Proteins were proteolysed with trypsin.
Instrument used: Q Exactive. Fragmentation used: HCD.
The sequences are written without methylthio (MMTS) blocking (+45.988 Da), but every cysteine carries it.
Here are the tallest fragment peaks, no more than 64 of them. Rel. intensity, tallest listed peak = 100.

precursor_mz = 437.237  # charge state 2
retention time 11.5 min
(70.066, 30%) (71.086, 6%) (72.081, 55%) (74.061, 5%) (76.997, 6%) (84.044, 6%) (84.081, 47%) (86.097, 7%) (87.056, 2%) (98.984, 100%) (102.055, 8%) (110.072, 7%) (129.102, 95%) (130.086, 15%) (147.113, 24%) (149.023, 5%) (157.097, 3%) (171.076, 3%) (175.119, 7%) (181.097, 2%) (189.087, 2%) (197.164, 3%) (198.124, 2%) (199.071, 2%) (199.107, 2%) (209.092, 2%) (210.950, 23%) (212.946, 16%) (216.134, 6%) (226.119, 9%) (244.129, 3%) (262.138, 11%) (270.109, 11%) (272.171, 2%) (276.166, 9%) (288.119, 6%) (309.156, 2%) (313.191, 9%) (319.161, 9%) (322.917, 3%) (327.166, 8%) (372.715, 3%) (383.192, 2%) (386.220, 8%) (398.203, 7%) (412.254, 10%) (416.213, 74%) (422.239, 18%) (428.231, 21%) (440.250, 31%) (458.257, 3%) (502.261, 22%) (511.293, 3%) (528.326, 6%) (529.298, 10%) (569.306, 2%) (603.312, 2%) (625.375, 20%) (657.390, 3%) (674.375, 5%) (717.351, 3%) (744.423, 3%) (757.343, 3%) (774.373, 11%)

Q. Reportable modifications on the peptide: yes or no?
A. No, there is none to report.

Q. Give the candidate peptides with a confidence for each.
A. {"ESKLPGDK": "99%"}

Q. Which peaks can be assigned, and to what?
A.
ion	m/z
imm. P	70.066
imm. E-H2O	84.044
imm. K-NH3	84.081
imm. L/I	86.097
a(1)	102.055
y(1)-H2O	129.102
y(1)-NH3	130.086
y(1)	147.113
a(2)	189.087
b(2)-H2O	199.071
y(2)-H2O	244.129
y(2)	262.138
int. PGD	270.109
y(3)	319.161
b(3)-H2O	327.166
y(7)^2+	372.715
int. LPGD	383.192
y(4)-H2O	398.203
y(4)	416.213
precursor-H2O^2+	428.231
b(4)-H2O	440.250
b(4)	458.257
y(5)	529.298
y(6)	657.390
y(7)	744.423

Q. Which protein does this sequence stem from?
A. Calnexin (CANX, P27824), residues 111 to 118.

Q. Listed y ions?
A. y1, y2, y3, y4, y5, y6 and y7.

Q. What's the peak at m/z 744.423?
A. m/z 744.423, ion y(7), the last 7 residues (SKLPGDK), charge 1+.